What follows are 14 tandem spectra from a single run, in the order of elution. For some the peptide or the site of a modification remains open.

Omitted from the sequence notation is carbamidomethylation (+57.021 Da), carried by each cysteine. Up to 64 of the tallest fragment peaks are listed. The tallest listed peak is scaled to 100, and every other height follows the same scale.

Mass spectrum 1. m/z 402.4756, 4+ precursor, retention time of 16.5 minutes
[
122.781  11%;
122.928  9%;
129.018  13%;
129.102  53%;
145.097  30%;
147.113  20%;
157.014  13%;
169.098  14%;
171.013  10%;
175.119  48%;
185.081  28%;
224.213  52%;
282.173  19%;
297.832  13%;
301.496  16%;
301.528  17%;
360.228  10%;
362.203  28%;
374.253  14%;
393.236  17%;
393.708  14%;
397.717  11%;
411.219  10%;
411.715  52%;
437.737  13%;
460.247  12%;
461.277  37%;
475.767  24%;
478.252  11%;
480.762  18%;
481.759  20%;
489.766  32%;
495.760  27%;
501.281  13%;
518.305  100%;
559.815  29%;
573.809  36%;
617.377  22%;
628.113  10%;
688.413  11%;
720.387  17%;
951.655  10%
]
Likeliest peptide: ISRPHGSSPAVGSAKR 90%
Mass error: +2.1 ppm | Bonds covered: 7 of 15 | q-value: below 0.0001
Annotated peaks: 175.119 [y(1)], 374.253 [y(3)], 461.277 [y(4)], 518.305 [y(5)], 617.377 [y(6)], 688.413 [y(7)], 393.236 [y(8)^2+], 411.715 [b(8)^2+], 460.247 [b(9)^2+], 495.760 [b(10)^2+], 573.809 [b(12)^2+], 501.281 [y(5)-NH3], 169.098 [internal PA], 478.252 [internal SRPH]

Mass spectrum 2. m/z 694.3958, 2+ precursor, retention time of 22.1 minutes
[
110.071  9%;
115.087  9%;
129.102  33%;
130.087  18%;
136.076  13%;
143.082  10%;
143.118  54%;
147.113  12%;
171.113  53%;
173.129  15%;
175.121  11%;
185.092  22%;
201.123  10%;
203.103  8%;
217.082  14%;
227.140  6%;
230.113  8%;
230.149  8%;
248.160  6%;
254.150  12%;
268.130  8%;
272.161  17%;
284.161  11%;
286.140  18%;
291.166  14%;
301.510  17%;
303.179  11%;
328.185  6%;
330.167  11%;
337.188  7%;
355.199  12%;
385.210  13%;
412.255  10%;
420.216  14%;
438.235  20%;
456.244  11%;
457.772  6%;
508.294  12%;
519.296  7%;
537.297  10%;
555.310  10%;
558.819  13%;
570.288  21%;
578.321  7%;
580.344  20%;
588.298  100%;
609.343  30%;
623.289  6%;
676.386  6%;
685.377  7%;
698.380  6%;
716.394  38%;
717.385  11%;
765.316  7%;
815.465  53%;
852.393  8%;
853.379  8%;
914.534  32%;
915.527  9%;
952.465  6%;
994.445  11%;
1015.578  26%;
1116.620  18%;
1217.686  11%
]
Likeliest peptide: AVTTTVVKPAEGSK 99%
Mass error: +3.7 ppm | Bonds covered: 10 of 13 | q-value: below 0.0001
Annotated peaks: 147.113 [y(1)], 291.166 [y(3)], 420.216 [y(4)], 588.298 [y(6)], 716.394 [y(7)], 815.465 [y(8)], 914.534 [y(9)], 457.772 [y(9)^2+], 1015.578 [y(10)], 508.294 [y(10)^2+], 1116.620 [y(11)], 558.819 [y(11)^2+], 1217.686 [y(12)], 609.343 [y(12)^2+], 171.113 [b(2)], 272.161 [b(3)], 129.102 [y(1)-H2O], 130.087 [y(1)-NH3], 570.288 [y(6)-H2O], 698.380 [y(7)-H2O], 254.150 [b(3)-H2O], 355.199 [b(4)-H2O], 456.244 [b(5)-H2O], 555.310 [b(6)-H2O], 143.118 [a(2)], 173.129 [internal VT-CO], 185.092 [internal TT-H2O], 201.123 [internal VT], 203.103 [internal TT]

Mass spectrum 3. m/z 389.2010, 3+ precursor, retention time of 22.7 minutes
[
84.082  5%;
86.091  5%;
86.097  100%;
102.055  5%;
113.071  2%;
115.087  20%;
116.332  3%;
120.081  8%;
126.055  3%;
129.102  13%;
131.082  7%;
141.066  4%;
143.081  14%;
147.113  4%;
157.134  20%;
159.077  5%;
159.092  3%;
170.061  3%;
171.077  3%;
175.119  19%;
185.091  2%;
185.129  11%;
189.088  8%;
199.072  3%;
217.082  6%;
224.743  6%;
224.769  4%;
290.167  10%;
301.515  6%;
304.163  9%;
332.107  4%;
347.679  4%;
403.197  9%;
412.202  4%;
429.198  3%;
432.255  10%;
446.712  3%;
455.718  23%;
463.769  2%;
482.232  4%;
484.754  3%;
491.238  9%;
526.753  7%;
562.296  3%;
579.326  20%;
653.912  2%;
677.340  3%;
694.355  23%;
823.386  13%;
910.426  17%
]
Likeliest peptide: IAASEDFKER 99%
Mass error: +3.1 ppm | Bonds covered: 9 of 9 | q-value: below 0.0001
Annotated peaks: 175.119 [y(1)], 304.163 [y(2)], 432.255 [y(3)], 579.326 [y(4)], 290.167 [y(4)^2+], 694.355 [y(5)], 347.679 [y(5)^2+], 823.386 [y(6)], 412.202 [y(6)^2+], 910.426 [y(7)], 455.718 [y(7)^2+], 491.238 [y(8)^2+], 526.753 [y(9)^2+], 185.129 [b(2)], 562.296 [y(4)-NH3], 403.197 [y(6)-H2O^2+], 446.712 [y(7)-H2O^2+], 482.232 [y(8)-H2O^2+], 157.134 [a(2)], 115.087 [internal AA-CO], 131.082 [internal AS-CO], 141.066 [internal AS-H2O], 143.081 [internal AA], 159.077 [internal AS], 189.088 [internal SE-CO], 199.072 [internal SE-H2O], 217.082 [internal SE], 332.107 [internal SED], 84.082 [immonium K-NH3], 86.097 [immonium L/I], 102.055 [immonium E], 120.081 [immonium F]

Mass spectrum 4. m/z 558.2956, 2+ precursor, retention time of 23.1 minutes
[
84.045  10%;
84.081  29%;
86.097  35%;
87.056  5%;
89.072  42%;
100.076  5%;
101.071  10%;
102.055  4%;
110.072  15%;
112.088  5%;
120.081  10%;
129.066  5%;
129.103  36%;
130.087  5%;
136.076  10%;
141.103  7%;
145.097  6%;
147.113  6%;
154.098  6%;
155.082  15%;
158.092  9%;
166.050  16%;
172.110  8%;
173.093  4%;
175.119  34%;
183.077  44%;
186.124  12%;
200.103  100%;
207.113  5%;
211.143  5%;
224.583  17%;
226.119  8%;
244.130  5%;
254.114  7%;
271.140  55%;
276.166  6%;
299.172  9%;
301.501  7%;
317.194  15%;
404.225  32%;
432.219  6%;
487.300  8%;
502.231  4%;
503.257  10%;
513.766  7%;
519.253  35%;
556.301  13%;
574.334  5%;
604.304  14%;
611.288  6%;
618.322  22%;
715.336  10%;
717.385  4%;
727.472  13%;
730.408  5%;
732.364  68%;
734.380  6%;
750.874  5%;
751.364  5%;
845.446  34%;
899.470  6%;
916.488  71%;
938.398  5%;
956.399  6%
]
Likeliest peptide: AQALNVDQTR 99%
Mass error: +3.2 ppm | Bonds covered: 8 of 9 | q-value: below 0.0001
Annotated peaks: 175.119 [y(1)], 276.166 [y(2)], 404.225 [y(3)], 519.253 [y(4)], 618.322 [y(5)], 732.364 [y(6)], 845.446 [y(7)], 916.488 [y(8)], 200.103 [b(2)], 271.140 [b(3)], 158.092 [y(1)-NH3], 502.231 [y(4)-NH3], 715.336 [y(6)-NH3], 513.766 [y(9)-H2O^2+], 183.077 [b(2)-NH3], 254.114 [b(3)-NH3], 172.110 [a(2)], 299.172 [internal ALN], 84.045 [immonium Q-NH3], 86.097 [immonium L/I], 87.056 [immonium N], 101.071 [immonium Q], 112.088 [immonium R-NH3]

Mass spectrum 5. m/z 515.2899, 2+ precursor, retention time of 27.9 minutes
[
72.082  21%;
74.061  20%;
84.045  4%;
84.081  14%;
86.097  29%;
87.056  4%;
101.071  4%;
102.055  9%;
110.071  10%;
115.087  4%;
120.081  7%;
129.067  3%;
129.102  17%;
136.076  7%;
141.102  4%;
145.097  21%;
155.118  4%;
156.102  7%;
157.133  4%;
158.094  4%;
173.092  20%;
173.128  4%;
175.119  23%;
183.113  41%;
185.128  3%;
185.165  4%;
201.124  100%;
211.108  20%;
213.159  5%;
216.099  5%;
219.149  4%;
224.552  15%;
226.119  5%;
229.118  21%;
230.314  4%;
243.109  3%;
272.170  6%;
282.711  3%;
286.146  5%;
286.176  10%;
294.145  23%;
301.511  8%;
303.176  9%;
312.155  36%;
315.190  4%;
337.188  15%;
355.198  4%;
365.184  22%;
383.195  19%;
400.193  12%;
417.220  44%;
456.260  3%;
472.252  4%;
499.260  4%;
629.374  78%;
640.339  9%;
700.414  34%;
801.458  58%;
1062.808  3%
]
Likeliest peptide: EVTALVNQR 99%
Mass error: +3.7 ppm | Bonds covered: 6 of 8 | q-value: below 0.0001
Annotated peaks: 175.119 [y(1)], 303.176 [y(2)], 417.220 [y(3)], 629.374 [y(5)], 315.190 [y(5)^2+], 700.414 [y(6)], 801.458 [y(7)], 229.118 [b(2)], 158.094 [y(1)-NH3], 400.193 [y(3)-NH3], 499.260 [y(4)-NH3], 211.108 [b(2)-H2O], 312.155 [b(3)-H2O], 383.195 [b(4)-H2O], 102.055 [a(1)], 201.124 [a(2)], 145.097 [internal TA-CO], 157.133 [internal AL-CO], 173.092 [internal TA], 185.128 [internal AL], 185.165 [internal LV-CO], 213.159 [internal LV], 243.109 [internal NQ], 286.176 [internal TAL], 72.082 [immonium V], 74.061 [immonium T], 84.045 [immonium E-H2O], 86.097 [immonium L/I], 87.056 [immonium N], 101.071 [immonium Q]

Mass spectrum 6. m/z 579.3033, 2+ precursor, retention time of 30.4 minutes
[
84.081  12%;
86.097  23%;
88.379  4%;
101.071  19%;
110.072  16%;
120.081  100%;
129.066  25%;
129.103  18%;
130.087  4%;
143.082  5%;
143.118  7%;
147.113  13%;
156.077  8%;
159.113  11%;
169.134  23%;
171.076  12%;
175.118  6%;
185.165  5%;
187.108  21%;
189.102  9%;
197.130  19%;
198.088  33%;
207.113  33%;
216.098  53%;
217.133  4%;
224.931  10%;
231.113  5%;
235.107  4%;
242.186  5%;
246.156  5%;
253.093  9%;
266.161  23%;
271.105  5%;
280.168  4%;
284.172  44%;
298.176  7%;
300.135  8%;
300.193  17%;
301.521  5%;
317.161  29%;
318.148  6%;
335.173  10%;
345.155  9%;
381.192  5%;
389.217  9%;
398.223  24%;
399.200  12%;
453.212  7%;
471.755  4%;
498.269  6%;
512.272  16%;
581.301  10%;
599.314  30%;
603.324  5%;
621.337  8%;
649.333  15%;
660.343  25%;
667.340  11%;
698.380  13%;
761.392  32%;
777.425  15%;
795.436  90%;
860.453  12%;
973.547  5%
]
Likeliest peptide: GASFPVTVDHK 99%
Mass error: +3.8 ppm | Bonds covered: 9 of 10 | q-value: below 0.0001
Annotated peaks: 147.113 [y(1)], 284.172 [y(2)], 399.200 [y(3)], 498.269 [y(4)], 599.314 [y(5)], 698.380 [y(6)], 795.436 [y(7)], 398.223 [y(7)^2+], 471.755 [y(8)^2+], 129.066 [b(2)], 216.098 [b(3)], 660.343 [b(7)], 129.103 [y(1)-H2O], 130.087 [y(1)-NH3], 266.161 [y(2)-H2O], 381.192 [y(3)-H2O], 581.301 [y(5)-H2O], 777.425 [y(7)-H2O], 389.217 [y(7)-H2O^2+], 198.088 [b(3)-H2O], 345.155 [b(4)-H2O], 101.071 [a(2)], 169.134 [internal PV-CO], 197.130 [internal PV], 207.113 [internal SF-CO], 235.107 [internal SF], 253.093 [internal DH], 280.168 [internal PVT-H2O], 298.176 [internal PVT], 300.193 [internal VTV], 453.212 [internal TVDH], 512.272 [internal PVTVD], 649.333 [internal PVTVDH], 84.081 [immonium K-NH3], 110.072 [immonium H], 120.081 [immonium F]

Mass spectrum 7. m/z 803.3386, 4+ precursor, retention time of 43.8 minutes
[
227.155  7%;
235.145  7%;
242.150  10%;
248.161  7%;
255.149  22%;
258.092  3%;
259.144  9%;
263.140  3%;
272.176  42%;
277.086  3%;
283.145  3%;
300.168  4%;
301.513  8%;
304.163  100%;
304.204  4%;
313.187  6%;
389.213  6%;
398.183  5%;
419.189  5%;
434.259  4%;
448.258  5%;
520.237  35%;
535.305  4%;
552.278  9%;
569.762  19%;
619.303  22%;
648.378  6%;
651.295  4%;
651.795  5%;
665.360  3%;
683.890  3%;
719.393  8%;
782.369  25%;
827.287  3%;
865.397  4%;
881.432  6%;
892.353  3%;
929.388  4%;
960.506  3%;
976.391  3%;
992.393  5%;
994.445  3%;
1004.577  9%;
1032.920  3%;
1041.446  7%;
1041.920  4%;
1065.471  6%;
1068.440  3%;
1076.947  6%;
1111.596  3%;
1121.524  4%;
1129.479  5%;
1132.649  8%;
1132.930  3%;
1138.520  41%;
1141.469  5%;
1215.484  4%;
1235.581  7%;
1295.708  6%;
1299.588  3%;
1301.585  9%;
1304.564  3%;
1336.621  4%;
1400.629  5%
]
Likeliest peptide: WISSNHYDCSYEMHTGLAEM[Oxidation]YVTDER 90%
Mass error: +2.7 ppm | Bonds covered: 11 of 25 | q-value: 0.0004
Annotated peaks: 304.163 [y(2)], 419.189 [y(3)], 520.237 [y(4)], 619.303 [y(5)], 782.369 [y(6)], 929.388 [y(7)], 1129.479 [y(9)], 1299.588 [y(11)], 1400.629 [y(12)], 300.168 [b(2)], 1041.446 [b(17)^2+], 1076.947 [b(18)^2+], 1141.469 [b(19)^2+], 994.445 [y(8)-CH4SO], 976.391 [b(16)-NH3^2+], 1032.920 [b(17)-NH3^2+], 1068.440 [b(18)-NH3^2+], 272.176 [a(2)], 235.145 [internal YV-CO], 242.150 [internal GLA], 263.140 [internal YV], 277.086 [internal EM[Oxidation]]
Probable second peptide in the scan: GFVYPCSEIYGGQK (2+, m/z 802.88): 389.213 [y(4)], 552.278 [y(5)], 665.360 [y(6)], 881.432 [y(8)], 1138.520 [y(10)], 1301.585 [y(11)]

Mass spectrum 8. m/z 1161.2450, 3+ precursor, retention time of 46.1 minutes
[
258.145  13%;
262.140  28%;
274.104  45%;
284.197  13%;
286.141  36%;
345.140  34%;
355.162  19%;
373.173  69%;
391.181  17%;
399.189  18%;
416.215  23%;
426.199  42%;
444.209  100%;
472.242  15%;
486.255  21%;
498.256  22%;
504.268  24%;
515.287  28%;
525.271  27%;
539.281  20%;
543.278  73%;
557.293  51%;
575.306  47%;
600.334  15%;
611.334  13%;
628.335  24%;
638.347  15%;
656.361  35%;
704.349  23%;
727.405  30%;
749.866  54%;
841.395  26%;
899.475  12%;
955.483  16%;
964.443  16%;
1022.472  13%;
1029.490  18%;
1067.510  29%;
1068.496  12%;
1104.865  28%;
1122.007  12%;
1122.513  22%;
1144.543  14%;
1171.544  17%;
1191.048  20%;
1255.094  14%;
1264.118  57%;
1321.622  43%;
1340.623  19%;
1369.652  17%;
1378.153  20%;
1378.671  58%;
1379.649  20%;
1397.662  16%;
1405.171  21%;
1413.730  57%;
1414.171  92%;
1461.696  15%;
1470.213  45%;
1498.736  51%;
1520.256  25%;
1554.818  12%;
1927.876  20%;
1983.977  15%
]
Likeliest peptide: VASGEVLALDGKVSLDENADFRQPEHEALEDK 50%; VASGEVIALDGKVSLDENADFRQPEHEALEDK 50%
I/L variants: identical fragment masses.
Annotated peaks, assuming the first: 262.140 [y(2)], 391.181 [y(3)], 504.268 [y(4)], 575.306 [y(5)], 704.349 [y(6)], 841.395 [y(7)], 1067.510 [y(9)], 1498.736 [y(12)], 749.866 [y(12)^2+], 1927.876 [y(16)], 964.443 [y(16)^2+], 1122.007 [y(19)^2+], 1171.544 [y(20)^2+], 1264.118 [y(22)^2+], 1321.622 [y(23)^2+], 1378.153 [y(24)^2+], 1470.213 [y(26)^2+], 258.145 [b(3)], 444.209 [b(5)], 543.278 [b(6)], 656.361 [b(7)], 727.405 [b(8)], 1554.818 [b(16)], 899.475 [b(18)^2+], 1983.977 [b(20)], 373.173 [y(3)-H2O], 486.255 [y(4)-H2O], 557.293 [y(5)-H2O], 1255.094 [y(22)-H2O^2+], 1369.652 [y(24)-NH3^2+], 1405.171 [y(25)-NH3^2+], 1461.696 [y(26)-NH3^2+], 426.199 [b(5)-H2O], 525.271 [b(6)-H2O], 638.347 [b(7)-H2O], 611.334 [b(13)-H2O^2+], 416.215 [a(5)], 274.104 [internal SGE], 284.197 [internal VLA], 286.141 [internal GEV], 345.140 [internal ASGE], 355.162 [internal QPE], 1122.513 [y(19)^2+ M+1]

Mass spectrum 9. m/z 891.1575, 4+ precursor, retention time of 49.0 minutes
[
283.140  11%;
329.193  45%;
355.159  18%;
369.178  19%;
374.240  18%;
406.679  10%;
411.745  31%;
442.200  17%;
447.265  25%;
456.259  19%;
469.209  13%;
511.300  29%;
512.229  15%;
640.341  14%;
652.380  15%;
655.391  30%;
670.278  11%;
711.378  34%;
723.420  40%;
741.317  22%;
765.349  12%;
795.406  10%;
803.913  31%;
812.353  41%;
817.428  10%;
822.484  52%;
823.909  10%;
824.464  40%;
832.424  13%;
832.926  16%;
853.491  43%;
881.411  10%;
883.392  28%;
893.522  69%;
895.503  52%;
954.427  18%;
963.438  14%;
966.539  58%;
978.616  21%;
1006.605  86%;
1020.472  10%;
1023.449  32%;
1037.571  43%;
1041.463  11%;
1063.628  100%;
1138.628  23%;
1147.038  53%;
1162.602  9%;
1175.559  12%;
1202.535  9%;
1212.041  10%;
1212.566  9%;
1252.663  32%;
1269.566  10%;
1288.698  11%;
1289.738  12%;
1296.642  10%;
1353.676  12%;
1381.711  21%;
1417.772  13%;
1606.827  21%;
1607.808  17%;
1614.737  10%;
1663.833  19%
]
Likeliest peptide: STHAGSEAAAASVEPGVDYFCTGPCWPTPTKPGR 90%
Mass error: -2.2 ppm | Bonds covered: 15 of 33 | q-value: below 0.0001
Annotated peaks: 329.193 [y(3)], 655.391 [y(6)], 853.491 [y(8)], 1296.642 [y(11)], 1353.676 [y(12)], 1614.737 [y(14)], 881.411 [y(15)^2+], 1020.472 [y(17)^2+], 1147.038 [y(20)^2+], 670.278 [b(7)], 741.317 [b(8)], 812.353 [b(9)], 406.679 [b(9)^2+], 883.392 [b(10)], 442.200 [b(10)^2+], 954.427 [b(11)], 1041.463 [b(12)], 1269.566 [b(14)], 1202.535 [y(21)-H2O^2+], 1023.449 [b(12)-H2O], 512.229 [b(12)-H2O^2+], 369.178 [internal PGVD]
Probable second peptide in the scan: RIGEPVAVALGPGAENTAAALAEHGAVK (3+, m/z 890.49): 374.240 [y(4)], 456.259 [b(4)], 511.300 [y(5)], 640.341 [y(6)], 652.380 [b(6)], 711.378 [y(7)], 723.420 [b(7)], 822.484 [b(8)], 824.464 [y(8)], 893.522 [b(9)], 895.503 [y(9)], 966.539 [y(10)], 1006.605 [b(10)], 1037.571 [y(11)], 1063.628 [b(11)], 1138.628 [y(12)], 1252.663 [y(13)], 1381.711 [y(14)], 1417.772 [b(15)], 1606.827 [y(17)], 1663.833 [y(18)]

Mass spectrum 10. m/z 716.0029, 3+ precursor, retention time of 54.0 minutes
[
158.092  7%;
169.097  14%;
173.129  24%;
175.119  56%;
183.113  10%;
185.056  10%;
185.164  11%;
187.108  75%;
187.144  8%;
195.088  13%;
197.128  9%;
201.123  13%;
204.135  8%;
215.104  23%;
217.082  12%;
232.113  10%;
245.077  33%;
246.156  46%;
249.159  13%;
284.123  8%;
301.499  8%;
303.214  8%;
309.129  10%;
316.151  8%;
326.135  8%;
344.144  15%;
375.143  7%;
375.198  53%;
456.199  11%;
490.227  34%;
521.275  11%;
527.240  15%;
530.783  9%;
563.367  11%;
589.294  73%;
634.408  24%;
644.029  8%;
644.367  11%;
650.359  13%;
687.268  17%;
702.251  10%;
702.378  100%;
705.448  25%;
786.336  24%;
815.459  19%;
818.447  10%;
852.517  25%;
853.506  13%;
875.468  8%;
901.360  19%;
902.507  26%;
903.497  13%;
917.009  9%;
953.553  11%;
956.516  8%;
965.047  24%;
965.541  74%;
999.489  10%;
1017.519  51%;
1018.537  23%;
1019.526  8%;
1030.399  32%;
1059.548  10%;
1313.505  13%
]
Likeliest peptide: GHNFACVDEVDSILVDEAR 99%
Mass error: +3.3 ppm | Bonds covered: 17 of 18 | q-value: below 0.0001
Annotated peaks: 175.119 [y(1)], 246.156 [y(2)], 375.198 [y(3)], 490.227 [y(4)], 589.294 [y(5)], 702.378 [y(6)], 815.459 [y(7)], 902.507 [y(8)], 1017.519 [y(9)], 195.088 [b(2)], 309.129 [b(3)], 456.199 [b(4)], 527.240 [b(5)], 687.268 [b(6)], 786.336 [b(7)], 901.360 [b(8)], 1030.399 [b(9)], 158.092 [y(1)-NH3], 1313.505 [b(12)-H2O], 173.129 [internal SI-CO], 183.113 [internal SI-H2O], 187.108 [internal VD-CO], 201.123 [internal SI], 215.104 [internal VD], 217.082 [internal DE-CO], 245.077 [internal DE], 316.151 [internal DSI], 326.135 [internal VDE-H2O], 344.144 [internal VDE]

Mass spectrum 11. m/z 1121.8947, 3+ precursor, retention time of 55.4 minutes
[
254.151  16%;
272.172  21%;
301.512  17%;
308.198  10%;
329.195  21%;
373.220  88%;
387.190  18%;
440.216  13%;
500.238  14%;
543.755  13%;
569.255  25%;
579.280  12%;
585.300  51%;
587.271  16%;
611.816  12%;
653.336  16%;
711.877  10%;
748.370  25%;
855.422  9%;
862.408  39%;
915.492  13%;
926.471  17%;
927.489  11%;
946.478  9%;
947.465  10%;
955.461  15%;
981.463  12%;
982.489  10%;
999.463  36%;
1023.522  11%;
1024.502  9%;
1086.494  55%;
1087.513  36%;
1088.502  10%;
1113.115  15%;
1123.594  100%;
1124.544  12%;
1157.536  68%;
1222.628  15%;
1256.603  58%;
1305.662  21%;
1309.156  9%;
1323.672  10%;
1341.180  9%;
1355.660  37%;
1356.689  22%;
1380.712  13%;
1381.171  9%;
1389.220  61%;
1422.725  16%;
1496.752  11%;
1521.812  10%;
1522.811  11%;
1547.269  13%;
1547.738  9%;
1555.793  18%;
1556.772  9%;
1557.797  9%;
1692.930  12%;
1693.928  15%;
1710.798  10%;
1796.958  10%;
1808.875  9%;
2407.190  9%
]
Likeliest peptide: GTLDAEPPLTWRDDAAVTVVVASHNYPDTPR 99%
Mass error: +2.7 ppm | Bonds covered: 16 of 30 | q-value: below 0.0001
Annotated peaks: 272.172 [y(2)], 373.220 [y(3)], 585.300 [y(5)], 748.370 [y(6)], 862.408 [y(7)], 999.463 [y(8)], 500.238 [y(8)^2+], 1086.494 [y(9)], 543.755 [y(9)^2+], 1157.536 [y(10)], 579.280 [y(10)^2+], 1256.603 [y(11)], 1355.660 [y(12)], 1555.793 [y(14)], 1796.958 [y(17)], 1389.220 [y(25)^2+], 387.190 [b(4)], 587.271 [b(6)], 855.422 [b(16)^2+], 1808.875 [b(17)], 955.461 [b(18)^2+], 981.463 [y(8)-H2O], 947.465 [y(18)-H2O^2+], 1380.712 [y(25)-NH3^2+], 254.151 [b(3)-H2O], 440.216 [b(5)-H2O], 569.255 [b(6)-H2O], 946.478 [b(18)-H2O^2+], 1381.171 [b(26)-H2O^2+], 308.198 [internal PPL]

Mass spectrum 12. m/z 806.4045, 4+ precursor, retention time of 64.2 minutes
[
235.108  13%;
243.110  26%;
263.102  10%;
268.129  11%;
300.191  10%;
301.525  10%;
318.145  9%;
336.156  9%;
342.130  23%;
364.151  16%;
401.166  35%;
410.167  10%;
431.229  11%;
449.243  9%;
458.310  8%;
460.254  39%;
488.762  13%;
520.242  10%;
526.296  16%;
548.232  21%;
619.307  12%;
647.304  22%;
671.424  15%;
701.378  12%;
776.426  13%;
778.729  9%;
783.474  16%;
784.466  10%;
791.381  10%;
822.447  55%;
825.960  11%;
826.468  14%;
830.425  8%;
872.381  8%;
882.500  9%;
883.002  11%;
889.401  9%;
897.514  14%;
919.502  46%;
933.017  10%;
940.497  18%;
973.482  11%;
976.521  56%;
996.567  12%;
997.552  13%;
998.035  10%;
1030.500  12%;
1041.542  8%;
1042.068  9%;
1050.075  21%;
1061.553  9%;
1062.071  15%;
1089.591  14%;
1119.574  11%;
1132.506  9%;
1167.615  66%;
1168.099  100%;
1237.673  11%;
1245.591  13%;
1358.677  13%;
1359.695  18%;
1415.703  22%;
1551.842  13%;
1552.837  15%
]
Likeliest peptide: AGNPSTDFVPDEIVDRFCLLGPPQAHIEK 90%
Mass error: +2.3 ppm | Bonds covered: 9 of 28 | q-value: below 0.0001
Annotated peaks: 526.296 [y(4)], 822.447 [y(7)], 919.502 [y(8)], 460.254 [y(8)^2+], 976.521 [y(9)], 488.762 [y(9)^2+], 1089.591 [y(10)], 940.497 [y(16)^2+], 1061.553 [y(18)^2+], 1167.615 [y(20)^2+], 778.729 [y(20)^3+], 243.110 [b(3)], 889.401 [b(9)], 410.167 [b(5)-NH3], 872.381 [b(9)-NH3], 342.130 [internal PDE], 364.151 [internal TDF], 401.166 [internal PSTD], 548.232 [internal PSTDF], 647.304 [internal PSTDFV]

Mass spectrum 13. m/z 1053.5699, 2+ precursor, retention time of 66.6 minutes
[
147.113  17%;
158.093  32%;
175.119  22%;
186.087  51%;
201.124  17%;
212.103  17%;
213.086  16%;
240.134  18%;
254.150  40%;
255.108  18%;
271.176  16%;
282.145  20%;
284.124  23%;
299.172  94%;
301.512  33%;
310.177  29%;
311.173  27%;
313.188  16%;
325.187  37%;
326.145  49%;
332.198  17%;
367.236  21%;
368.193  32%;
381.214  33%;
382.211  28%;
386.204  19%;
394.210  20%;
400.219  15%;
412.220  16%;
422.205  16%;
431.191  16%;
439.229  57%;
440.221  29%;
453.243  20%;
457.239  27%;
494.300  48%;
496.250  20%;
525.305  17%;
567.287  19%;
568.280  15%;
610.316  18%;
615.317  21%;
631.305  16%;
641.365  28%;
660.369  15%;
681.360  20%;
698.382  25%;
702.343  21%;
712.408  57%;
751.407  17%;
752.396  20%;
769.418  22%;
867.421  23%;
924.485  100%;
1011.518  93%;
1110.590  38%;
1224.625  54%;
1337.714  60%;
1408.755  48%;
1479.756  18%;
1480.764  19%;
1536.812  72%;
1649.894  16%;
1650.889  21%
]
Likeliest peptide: NALSALGAALNVSPDAFLAYK 99%
Mass error: +4.5 ppm | Bonds covered: 17 of 20 | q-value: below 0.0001 | Protein: DsbA family protein (OGH68_09010, A0ABY6I3Q1) | Protein positions: 149-169 | Protein's organism: Streptomyces peucetius
Annotated peaks: 147.113 [y(1)], 310.177 [y(2)], 381.214 [y(3)], 494.300 [y(4)], 641.365 [y(5)], 712.408 [y(6)], 924.485 [y(8)], 1011.518 [y(9)], 1110.590 [y(10)], 1224.625 [y(11)], 1337.714 [y(12)], 1408.755 [y(13)], 1536.812 [y(15)], 1649.894 [y(16)], 186.087 [b(2)], 299.172 [b(3)], 386.204 [b(4)], 457.239 [b(5)], 698.382 [b(8)], 769.418 [b(9)], 282.145 [b(3)-NH3], 368.193 [b(4)-H2O], 439.229 [b(5)-H2O], 440.221 [b(5)-NH3], 610.316 [b(7)-NH3], 681.360 [b(8)-NH3], 751.407 [b(9)-H2O], 752.396 [b(9)-NH3], 158.093 [a(2)], 271.176 [a(3)], 201.124 [internal LS], 213.086 [internal PD], 284.124 [internal PDA], 313.188 [internal ALGA], 332.198 [internal AFL], 431.191 [internal PDAF], 615.317 [internal PDAFLA], 1650.889 [y(16) M+1]

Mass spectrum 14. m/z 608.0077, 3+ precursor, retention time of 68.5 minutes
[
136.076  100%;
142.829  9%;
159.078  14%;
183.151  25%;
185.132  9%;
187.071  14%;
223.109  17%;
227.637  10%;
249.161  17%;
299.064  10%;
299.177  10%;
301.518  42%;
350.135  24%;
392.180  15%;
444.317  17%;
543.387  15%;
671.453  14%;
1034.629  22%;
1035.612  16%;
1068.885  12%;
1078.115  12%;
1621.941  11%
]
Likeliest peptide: DAYLDPISYLQVALLK 90%
Mass error: +4.9 ppm | Bonds covered: 6 of 15 | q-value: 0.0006 | Protein: Phosphoenolpyruvate carboxylase (ppc, A0ABY6I6E5) | Protein positions: 859-874 | Protein's organism: Streptomyces peucetius
Annotated peaks: 444.317 [y(4)], 543.387 [y(5)], 671.453 [y(6)], 1034.629 [y(9)], 187.071 [b(2)], 350.135 [b(3)], 159.078 [a(2)], 392.180 [internal YLD], 136.076 [immonium Y]

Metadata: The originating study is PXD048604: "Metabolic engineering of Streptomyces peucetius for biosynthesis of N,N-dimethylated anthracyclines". Sample origin: Streptomyces peucetius subsp. caesius. Protein cleavage by trypsin. Instrument: Q Exactive HF, HCD.